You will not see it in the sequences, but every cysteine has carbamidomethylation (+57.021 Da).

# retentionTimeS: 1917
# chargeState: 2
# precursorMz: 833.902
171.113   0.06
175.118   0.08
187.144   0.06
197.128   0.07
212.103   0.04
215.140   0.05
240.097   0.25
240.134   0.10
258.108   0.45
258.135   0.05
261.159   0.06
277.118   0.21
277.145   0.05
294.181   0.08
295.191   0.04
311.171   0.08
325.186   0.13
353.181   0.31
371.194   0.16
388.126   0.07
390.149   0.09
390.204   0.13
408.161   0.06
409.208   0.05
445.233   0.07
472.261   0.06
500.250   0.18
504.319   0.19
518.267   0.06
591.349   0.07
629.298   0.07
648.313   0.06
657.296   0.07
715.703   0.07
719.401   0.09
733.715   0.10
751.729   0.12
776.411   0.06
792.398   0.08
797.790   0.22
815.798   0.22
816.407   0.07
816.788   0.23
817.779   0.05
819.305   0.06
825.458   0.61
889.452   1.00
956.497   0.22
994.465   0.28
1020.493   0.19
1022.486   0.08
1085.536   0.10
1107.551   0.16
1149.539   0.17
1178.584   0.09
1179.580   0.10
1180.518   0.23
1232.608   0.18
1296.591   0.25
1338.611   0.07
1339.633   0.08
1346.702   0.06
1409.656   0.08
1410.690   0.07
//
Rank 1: EQIFEMPTGGAAIM[Oxidation]R
Confidence in the match: fair
Labelled peaks:
889.452 → y9
825.458 → y9-CH4SO
258.108 → b2
353.181 → b3-H2O
240.097 → b2-H2O
1296.591 → y12
956.497 → y10-CH4SO
1020.493 → y10
500.250 → b4-H2O
1232.608 → y12-CH4SO
1149.539 → y11
371.194 → b3
390.204 → int. IFE
1085.536 → y11-CH4SO
390.149 → int. FEM-H2O
175.118 → y1
792.398 → y8
445.233 → y9++
629.298 → b5-H2O
518.267 → b4
408.161 → int. FEM

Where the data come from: Sample species: Nicotiana benthamiana. Sample details: material: leaf. Protein cleavage by trypsin. Acquisition: HCD on Q Exactive.